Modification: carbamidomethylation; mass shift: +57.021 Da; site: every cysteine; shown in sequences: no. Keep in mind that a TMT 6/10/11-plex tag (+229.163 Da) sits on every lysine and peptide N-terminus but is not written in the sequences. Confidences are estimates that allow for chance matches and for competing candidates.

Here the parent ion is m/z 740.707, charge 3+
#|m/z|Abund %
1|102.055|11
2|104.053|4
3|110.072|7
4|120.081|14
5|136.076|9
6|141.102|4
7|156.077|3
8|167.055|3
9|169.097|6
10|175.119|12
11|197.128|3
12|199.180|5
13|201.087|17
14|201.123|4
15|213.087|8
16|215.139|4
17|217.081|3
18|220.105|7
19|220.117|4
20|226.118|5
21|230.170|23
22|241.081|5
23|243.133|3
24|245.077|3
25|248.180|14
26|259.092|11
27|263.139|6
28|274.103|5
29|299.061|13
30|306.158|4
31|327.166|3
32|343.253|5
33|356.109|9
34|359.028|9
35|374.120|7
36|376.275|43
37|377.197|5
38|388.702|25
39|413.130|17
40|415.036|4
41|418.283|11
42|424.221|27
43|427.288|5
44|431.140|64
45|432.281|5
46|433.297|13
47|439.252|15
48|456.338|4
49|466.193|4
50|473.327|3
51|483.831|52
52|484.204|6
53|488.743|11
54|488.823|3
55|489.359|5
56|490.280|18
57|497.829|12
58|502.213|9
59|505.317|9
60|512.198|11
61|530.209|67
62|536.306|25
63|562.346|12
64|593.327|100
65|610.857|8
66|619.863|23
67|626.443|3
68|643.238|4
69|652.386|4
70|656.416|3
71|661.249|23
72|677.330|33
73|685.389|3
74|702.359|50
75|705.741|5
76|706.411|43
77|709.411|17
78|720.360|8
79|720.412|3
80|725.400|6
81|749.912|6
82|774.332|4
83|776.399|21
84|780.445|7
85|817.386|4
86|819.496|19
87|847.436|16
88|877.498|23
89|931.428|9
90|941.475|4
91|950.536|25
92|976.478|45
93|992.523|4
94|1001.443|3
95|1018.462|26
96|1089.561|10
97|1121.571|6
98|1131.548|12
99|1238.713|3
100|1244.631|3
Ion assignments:
imm. E 102.055
imm. M 104.053
y1 175.119
cleaved tag 230.170
internal-ASD 274.103
y2 306.158
y3 377.197
y4 490.280
b5 677.330
y6 702.359
b6 776.399
y7 817.386
b7 847.436
y8 931.428
b8 976.478
y9-NH3 1001.443
y9 1018.462
b9 1089.561
y10 1131.548
y11 1244.631
Sequence: SSASDVAEIISNDPDLAMR
Certainty: very strong, 99%
Molecular formula: C89[13C]4H155N24[15N]O35S; Theoretical neutral mass: 2219.0943 Da; Bonds covered: 13 of 18; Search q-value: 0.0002; From protein: HDOD domain-containing protein (DQK91_14645, A0A6P1ZI06); Location: 210-228; Species: Oceanidesulfovibrio marinus; Order not shown by the fragments: S1-D5, P14-D15

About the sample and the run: Sample from Oceanidesulfovibrio marinus. Sample details: run type: fraction series; strain: CS1; material: cells. Protease: trypsin. The measurements used Q Exactive Plus as the mass spectrometer and HCD for fragmentation.